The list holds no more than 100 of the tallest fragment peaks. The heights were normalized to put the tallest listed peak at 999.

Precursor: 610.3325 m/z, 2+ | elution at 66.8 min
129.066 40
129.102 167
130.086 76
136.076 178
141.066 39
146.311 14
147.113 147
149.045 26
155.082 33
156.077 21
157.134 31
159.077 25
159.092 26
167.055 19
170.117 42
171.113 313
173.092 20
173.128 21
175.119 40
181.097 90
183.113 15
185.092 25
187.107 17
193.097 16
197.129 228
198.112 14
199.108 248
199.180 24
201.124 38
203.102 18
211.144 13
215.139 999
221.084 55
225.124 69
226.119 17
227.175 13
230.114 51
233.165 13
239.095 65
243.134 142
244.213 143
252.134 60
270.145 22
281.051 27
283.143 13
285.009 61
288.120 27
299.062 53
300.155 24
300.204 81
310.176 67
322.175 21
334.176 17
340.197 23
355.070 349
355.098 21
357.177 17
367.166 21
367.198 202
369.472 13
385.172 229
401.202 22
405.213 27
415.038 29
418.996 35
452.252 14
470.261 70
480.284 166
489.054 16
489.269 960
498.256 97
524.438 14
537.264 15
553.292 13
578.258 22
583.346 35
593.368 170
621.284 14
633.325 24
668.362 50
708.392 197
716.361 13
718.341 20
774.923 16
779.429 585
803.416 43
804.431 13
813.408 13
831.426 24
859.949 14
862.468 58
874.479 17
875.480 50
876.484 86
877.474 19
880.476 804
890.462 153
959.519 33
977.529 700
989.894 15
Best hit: ELPTADILGYK
Confidence in the match: 99%
Elemental formula: C56H90N12O18
Calculated mass: 1218.6496 Da
Mass error: +0.7 ppm
Share of listed intensity explained: 73%
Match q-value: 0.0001
Matched peaks: a2 215.139, y9^2 489.269, y8 880.476, y9 977.529, y7 779.429, internal LG 171.113, internal PT 199.108, internal PTAD 385.172, y3 367.198, y6 708.392, Y immonium 136.076, y5 593.368, y1-H2O 129.102, y4 480.284, y1 147.113, b2 243.134, internal PTADI 498.256, internal PT-H2O 181.097, y1-NH3 130.086, b2-H2O 225.124, y2 310.176, internal PTA-H2O 252.134, y8-H2O 862.468, y9-H2O 959.519, internal TA-H2O 155.082, internal TAD 288.120, internal ADI 300.155, internal IL-CO 199.180, internal PTA 270.145, internal TADI 401.202, b3-H2O 322.175, internal TA 173.092, internal LGY 334.176, internal IL 227.175, internal LP 211.144

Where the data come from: Biological source: Entamoeba histolytica HM-1:IMSS. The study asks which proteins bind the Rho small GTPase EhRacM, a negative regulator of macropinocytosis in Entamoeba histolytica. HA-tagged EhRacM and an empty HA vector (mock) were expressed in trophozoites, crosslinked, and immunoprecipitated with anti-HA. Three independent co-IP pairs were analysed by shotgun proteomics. Sample conditions: strain: HM-1:IMSS; material: trophozoites; genotype: HA-EhRacM overexpression; treatment: DSP crosslinking; medium: BIS medium; extract: anti-HA co-immunoprecipitation eluate. The digestion used trypsin. The experiment used Orbitrap Fusion Lumos as its mass spectrometer.